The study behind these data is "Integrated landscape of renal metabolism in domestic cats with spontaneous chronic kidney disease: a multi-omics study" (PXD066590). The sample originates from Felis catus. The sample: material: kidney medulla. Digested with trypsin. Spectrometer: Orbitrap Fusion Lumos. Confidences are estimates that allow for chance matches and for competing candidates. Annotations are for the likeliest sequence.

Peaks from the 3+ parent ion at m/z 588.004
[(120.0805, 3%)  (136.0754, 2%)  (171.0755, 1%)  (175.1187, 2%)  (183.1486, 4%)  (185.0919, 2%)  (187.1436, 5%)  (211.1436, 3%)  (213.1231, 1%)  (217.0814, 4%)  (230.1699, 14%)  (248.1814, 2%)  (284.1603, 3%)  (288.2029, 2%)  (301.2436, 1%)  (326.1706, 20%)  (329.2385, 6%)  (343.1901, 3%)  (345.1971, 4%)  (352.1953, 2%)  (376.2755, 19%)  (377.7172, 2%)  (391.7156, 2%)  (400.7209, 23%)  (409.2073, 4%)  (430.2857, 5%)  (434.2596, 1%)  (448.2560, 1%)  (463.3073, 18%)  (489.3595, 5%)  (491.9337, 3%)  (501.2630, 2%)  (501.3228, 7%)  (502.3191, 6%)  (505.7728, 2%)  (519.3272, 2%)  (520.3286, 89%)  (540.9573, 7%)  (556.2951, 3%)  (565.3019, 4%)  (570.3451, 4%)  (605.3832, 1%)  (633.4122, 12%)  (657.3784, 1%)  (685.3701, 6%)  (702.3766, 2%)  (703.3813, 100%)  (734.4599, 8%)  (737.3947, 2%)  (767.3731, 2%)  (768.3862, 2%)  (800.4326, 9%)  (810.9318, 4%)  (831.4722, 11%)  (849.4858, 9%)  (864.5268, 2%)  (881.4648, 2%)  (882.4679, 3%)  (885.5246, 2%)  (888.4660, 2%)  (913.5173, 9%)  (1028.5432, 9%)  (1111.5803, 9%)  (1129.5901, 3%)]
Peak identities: 376.28 (y1 +K[+229.1629]) | 463.31 (y2 +S) | 520.33 (y3 +G) | 633.41 (y4 +L) | 734.46 (y5 +T) | 849.49 (y6 +D) | 329.24 (b1 +[+229.1629]-V) | 430.29 (b2 +T) | 501.32 (b3 +A) | 703.38 (b5 +SD) | 800.43 (b6 +P) | 913.52 (b7 +L) | 1028.54 (b8 +D) | 1129.59 (b9 +T) | 502.32 (y3-H2O) | 831.47 (y6-H2O) | 570.35 (b4-H2O) | 685.37 (b5-H2O) | 1111.58 (b9-H2O) | 301.24 (a1) | 885.52 (a7) | 183.15 (PL-CO internal) | 211.14 (PL internal) | 217.08 (DT internal) | 326.17 (DPL internal) | 230.17 (tag ion)
Interpretation: [+229.1629]-VTASDPLDTLGSK[+229.1629]
Estimated confidence: confident, 99%
Could also be: nothing close
Chemical formula: C71[13C]8H134N16[15N]2O26
Share of listed intensity explained: 77%
Backbone bonds with an ion: 11 of 12
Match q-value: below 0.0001
Protein: C4a anaphylatoxin (A0ABI7YU38)
Organism: Felis catus